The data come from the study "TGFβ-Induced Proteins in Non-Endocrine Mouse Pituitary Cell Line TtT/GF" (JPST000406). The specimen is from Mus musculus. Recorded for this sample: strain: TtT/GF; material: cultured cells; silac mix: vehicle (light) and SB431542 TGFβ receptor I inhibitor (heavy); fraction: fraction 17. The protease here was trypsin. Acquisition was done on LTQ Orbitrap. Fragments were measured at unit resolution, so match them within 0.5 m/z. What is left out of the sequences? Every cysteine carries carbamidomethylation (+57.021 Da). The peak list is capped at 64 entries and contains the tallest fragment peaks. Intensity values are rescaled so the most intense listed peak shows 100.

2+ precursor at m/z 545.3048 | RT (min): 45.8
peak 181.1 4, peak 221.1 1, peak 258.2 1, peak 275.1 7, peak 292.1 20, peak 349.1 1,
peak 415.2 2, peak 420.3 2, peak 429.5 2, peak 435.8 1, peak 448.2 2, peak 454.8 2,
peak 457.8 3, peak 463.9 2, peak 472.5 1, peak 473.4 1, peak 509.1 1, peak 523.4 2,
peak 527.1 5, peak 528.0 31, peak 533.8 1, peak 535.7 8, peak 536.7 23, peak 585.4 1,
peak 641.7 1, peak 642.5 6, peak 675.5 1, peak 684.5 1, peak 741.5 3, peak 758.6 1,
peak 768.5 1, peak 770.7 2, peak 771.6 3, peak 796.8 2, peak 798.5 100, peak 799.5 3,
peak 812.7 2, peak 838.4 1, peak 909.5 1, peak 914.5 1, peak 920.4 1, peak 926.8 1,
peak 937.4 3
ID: YQGVNLYVK[Label:13C(6)]
ID confidence: 99%
Other candidates: -
Elemental formula: C45[13C]6H78N12O14
Precursor error: -1.0 ppm
Intensity explained: 68%
Cleavages seen: 7 of 8
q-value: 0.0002
Measured neutral mass: 1088.595 Da
Residues the ladder does not order: Y7-V8
Fragment ions:
798.5,y7
528.0,y4
292.1,b2
275.1,b2-NH3
642.5,y5
799.5,y7 isotope
937.4,b8
741.5,y6
448.2,b4
415.2,y3
463.9,y8++